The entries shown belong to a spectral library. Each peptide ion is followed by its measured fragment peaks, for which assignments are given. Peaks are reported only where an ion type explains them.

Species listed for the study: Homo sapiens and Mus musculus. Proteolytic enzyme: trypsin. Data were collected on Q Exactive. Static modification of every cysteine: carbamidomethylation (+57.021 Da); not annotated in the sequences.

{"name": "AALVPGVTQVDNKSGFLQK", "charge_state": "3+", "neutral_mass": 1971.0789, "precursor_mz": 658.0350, "ions": [[143.081, 156, "b(2)+"], [147.113, 123, "y(1)+"], [155.081, 102, "PG internal"], [242.150, 63, "LQ internal"], [254.150, 86, "VPG internal"], [256.165, 673, "b(3)+"], [258.145, 77, "y(2)-NH3+"], [327.238, 93, "a(4)+"], [355.235, 89, "b(4)+"], [388.254, 52, "y(3)+"], [404.245, 44, "y(7)++"], [483.257, 62, "PGVTQ internal"], [582.325, 59, "PGVTQV internal"], [682.859, 112, "y(12)++"], [752.403, 63, "y(14)-NH3++"], [760.911, 92, "y(14)++"], [800.426, 57, "y(15)-H2O++"], [800.921, 158, "y(15)-NH3++"], [809.433, 999, "y(15)++"], [858.972, 90, "y(16)++"], [921.513, 75, "y(8)+"], [1036.536, 125, "y(9)+"], [1135.617, 88, "y(10)+"], [1263.675, 64, "y(11)+"]]}
Certainty: 99%